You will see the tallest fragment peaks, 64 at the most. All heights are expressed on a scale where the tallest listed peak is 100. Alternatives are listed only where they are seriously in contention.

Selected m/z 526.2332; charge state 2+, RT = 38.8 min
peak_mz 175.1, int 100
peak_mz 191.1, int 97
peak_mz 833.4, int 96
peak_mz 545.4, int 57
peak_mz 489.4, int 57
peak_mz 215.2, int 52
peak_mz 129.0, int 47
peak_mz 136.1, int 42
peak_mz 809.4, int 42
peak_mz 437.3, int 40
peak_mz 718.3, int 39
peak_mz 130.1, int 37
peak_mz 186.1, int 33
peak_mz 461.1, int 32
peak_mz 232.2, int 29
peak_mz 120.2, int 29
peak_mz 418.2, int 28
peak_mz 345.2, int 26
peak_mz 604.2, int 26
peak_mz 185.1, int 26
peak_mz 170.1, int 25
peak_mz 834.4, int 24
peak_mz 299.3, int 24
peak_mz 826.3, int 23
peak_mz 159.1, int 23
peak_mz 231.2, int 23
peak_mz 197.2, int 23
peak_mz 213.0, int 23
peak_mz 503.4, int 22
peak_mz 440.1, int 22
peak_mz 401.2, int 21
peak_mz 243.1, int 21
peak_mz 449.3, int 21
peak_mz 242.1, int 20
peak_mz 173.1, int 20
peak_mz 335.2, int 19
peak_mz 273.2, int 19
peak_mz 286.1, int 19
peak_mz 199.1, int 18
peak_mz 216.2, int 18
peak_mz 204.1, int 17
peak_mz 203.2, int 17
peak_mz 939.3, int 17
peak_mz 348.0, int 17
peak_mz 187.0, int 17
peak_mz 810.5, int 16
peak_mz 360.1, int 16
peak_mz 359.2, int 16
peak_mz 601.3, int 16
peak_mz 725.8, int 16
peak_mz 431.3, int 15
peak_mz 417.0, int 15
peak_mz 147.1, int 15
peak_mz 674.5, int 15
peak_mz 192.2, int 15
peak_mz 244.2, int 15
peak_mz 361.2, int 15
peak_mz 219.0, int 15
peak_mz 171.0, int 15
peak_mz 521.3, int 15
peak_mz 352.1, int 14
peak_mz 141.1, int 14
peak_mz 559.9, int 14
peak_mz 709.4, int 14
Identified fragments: {"y1": 175.1, "y3": 418.2, "y4": 489.4, "y5": 604.2, "y6": 718.3, "y7": 833.4, "b2": 219.0, "y3-NH3": 401.2, "a2": 191.1, "imm(F)": 120.2, "imm(W)": 159.1, "y7 isotope": 834.4}
Best hit: AFDNDAGWR - secure, 99%
PTMs: none
Chemical formula: C46H62N14O15
Precursor error: -0.1 ppm
Protein match: Exodeoxyribonuclease III Xth (MSMEI_1617, I7G647)
Residues: 224-232
Observed mass: 1050.452 Da
Residues whose order the peaks leave open: A1-F2, G7-W8

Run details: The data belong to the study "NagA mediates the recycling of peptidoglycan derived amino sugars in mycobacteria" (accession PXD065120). The sample under study is from Mycolicibacterium smegmatis. Conditions of this sample: material: whole cells; medium: Middlebrook 7H9; time: mid-exponential phase (OD600 0.8); genotype: nagA deletion mutant. Cleavage enzyme: trypsin. Source instrument: Orbitrap Fusion. Fragment m/z values are accurate only to about 0.5.